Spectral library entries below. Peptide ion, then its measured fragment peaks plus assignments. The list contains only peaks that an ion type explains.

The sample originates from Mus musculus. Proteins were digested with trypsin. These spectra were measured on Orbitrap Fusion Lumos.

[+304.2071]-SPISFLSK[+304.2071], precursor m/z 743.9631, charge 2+
<pre>
120.08 = 24% immonium F
298.18 = 10% int(PIS)
305.22 = 52% tag ion
364.25 = 23% a(1)
392.25 = 100% b(1)
445.24 = 7% int(PISF)
451.32 = 53% y(1)
538.36 = 46% y(2)
574.40 = 18% a(3)
602.39 = 26% b(3)
651.44 = 24% y(3)
671.41 = 10% b(4)-18
689.42 = 31% b(4)
798.51 = 18% y(4)
808.49 = 14% a(5)
818.48 = 14% b(5)-18
836.50 = 28% b(5)
885.54 = 30% y(5)
921.58 = 7% a(6)
949.57 = 18% b(6)
1095.68 = 29% y(7)
</pre>
Posterior probability: 99%

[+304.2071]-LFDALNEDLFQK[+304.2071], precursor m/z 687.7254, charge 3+
<pre>
120.08 = 61% immonium F
244.10 = 19% int(NE)
261.16 = 8% int(LF)
276.14 = 9% int(FQ)
305.22 = 19% tag ion
359.12 = 20% int(NED)
418.30 = 33% b(1)
451.32 = 56% y(1)
562.35 = 19% y(2)-17
565.37 = 13% b(2)
579.38 = 35% y(2)
680.40 = 85% b(3)
682.37 = 21% y(9)-18^2
726.45 = 29% y(3)
751.44 = 100% b(4)
864.52 = 43% b(5)
1222.63 = 19% b(8)
</pre>
Posterior probability: 99%

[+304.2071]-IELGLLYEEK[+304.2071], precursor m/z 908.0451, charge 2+
<pre>
136.08 = 9% immonium Y
284.20 = 6% int(LGL)
305.22 = 70% tag ion
390.31 = 59% a(1)
413.24 = 7% int(ELGL)
418.30 = 83% b(1)
451.32 = 58% y(1)
519.35 = 18% a(2)
547.34 = 99% b(2)
562.36 = 8% y(2)-18
580.36 = 43% y(2)
632.43 = 15% a(3)
660.43 = 49% b(3)
691.40 = 10% y(3)-18
709.41 = 43% y(3)
717.45 = 100% b(4)
830.54 = 99% b(5)
872.47 = 54% y(4)
915.63 = 8% a(6)
943.62 = 64% b(6)
985.56 = 34% y(5)
1078.68 = 6% a(7)
1098.65 = 9% y(6)
1106.68 = 20% b(7)
1137.64 = 6% y(7)-18
1155.66 = 24% y(7)
1235.71 = 17% b(8)
1268.76 = 11% y(8)
1364.78 = 9% b(9)
1397.78 = 14% y(9)
</pre>
Posterior probability: 99%

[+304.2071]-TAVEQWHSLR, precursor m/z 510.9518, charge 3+
<pre>
101.07 = 24% immonium Q
102.06 = 26% immonium E
110.07 = 73% immonium H
158.09 = 7% y(1)-17
159.09 = 53% immonium W
173.13 = 13% int(SL-28)
175.12 = 36% y(1)
201.12 = 15% int(SL)
225.10 = 15% int(HS)
247.65 = 5% y(4)-18^2
256.65 = 17% y(4)^2
288.20 = 9% y(2)
305.22 = 14% tag ion
324.15 = 10% int(WH)
341.18 = 8% y(5)-17^2
375.24 = 45% y(3)
404.72 = 5% y(6)-18^2
406.26 = 34% b(1)
411.18 = 5% int(WHS)
449.31 = 10% a(2)
459.29 = 7% b(2)-18
477.30 = 100% b(2)
494.29 = 6% y(4)-18
495.27 = 10% y(4)-17
548.37 = 15% a(3)
576.37 = 57% b(3)
681.36 = 8% y(5)-17
698.38 = 39% y(5)
705.41 = 37% b(4)
809.42 = 11% y(6)-17
826.43 = 20% y(6)
833.48 = 12% b(5)
937.47 = 5% y(7)-18
938.46 = 8% y(7)-17
955.48 = 14% y(7)
1054.56 = 6% y(8)
</pre>
Posterior probability: 99%

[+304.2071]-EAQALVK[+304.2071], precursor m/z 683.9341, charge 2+
<pre>
200.10 = 8% int(AQ)
271.14 = 11% int(AQA)
305.22 = 27% tag ion
313.19 = 4% int(QAL)
384.23 = 4% int(AQAL)
406.26 = 16% a(1)
434.26 = 54% b(1)
451.32 = 68% y(1)
477.30 = 7% a(2)
505.29 = 31% b(2)
550.39 = 49% y(2)
605.36 = 15% a(3)
633.36 = 76% b(3)
663.48 = 32% y(3)
676.39 = 14% a(4)
704.39 = 100% b(4)
734.51 = 27% y(4)
789.48 = 12% a(5)
817.48 = 88% b(5)
845.54 = 6% y(5)-17
862.58 = 7% y(5)
916.55 = 44% b(6)
933.61 = 20% y(6)
</pre>
Posterior probability: 99%